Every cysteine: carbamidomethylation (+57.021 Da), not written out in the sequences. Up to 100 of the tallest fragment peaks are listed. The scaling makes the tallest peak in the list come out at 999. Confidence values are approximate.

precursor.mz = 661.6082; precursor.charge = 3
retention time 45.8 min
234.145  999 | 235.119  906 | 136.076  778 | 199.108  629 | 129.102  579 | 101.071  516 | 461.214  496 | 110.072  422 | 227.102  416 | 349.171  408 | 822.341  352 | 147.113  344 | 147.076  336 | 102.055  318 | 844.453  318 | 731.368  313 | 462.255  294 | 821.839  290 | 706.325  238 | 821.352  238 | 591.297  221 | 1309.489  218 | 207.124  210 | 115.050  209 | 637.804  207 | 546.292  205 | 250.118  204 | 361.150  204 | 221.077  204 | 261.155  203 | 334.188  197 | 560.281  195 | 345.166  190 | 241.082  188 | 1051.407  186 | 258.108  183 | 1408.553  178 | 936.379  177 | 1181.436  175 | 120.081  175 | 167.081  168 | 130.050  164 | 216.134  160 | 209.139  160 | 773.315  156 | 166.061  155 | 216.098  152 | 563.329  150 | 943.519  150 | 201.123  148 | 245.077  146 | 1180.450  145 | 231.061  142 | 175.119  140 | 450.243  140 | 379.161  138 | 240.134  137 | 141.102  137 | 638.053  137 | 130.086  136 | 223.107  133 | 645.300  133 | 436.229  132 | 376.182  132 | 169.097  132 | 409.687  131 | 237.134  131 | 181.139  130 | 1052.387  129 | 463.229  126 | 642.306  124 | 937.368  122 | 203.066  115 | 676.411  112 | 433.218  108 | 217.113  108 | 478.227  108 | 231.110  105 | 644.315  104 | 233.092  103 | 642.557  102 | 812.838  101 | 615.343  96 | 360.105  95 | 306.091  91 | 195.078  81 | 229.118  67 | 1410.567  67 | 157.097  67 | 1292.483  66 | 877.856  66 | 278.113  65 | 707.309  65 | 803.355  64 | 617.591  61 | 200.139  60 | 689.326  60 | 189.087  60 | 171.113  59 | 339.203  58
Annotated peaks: 147.11 [y1 +K]; 234.15 [y2 +S]; 349.17 [y3 +D]; 462.26 [y4 +L]; 591.30 [y5 +E]; 706.33 [y6 +D]; 821.35 [y7 +D]; 936.38 [y8 +D]; 1051.41 [y9 +D]; 1180.45 [y10 +E]; 1309.49 [y11 +E]; 1408.55 [y12 +V]; 773.32 [y13++ +H]; 821.84 [y14++ +P]; 115.05 [b1 +[Carbamyl]-A]; 129.10 [y1-H2O]; 130.09 [y1-NH3]; 216.13 [y2-H2O]; 812.84 [y14-H2O++]; 334.19 [internal PHV]; 360.11 [internal EDD]; 461.21 [internal PEPH]; 463.23 [internal EPHV]; 560.28 [internal PEPHV]; 689.33 [internal PEPHVE]; 102.06 [immonium E]; 110.07 [immonium H]; 822.34 [y14++ M+1]
Interpretation: [Carbamyl]-APEPHVEEDDDDELDSK, 99%
Monoisotopic mass: 1981.8025 Da | Precursor error: +0.1 ppm | Explained intensity: 38% | Bond coverage: 15 of 16 | From protein: Rho GDP-dissociation inhibitor 2 (ARHGDIB, P52566) | Position in protein: 5-21 | Organism: Homo sapiens

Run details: The sample material stems from Homo sapiens. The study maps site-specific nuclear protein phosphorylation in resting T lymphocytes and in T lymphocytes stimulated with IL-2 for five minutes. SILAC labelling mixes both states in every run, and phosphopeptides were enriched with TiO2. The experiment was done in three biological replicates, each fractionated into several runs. Recorded for this sample: material: T lymphocyte nuclei; extract: TiO2 phosphopeptide enrichment; silac mix: resting vs IL-2 stimulated 5 min. The protease here was trypsin. Fragmentation mode: HCD.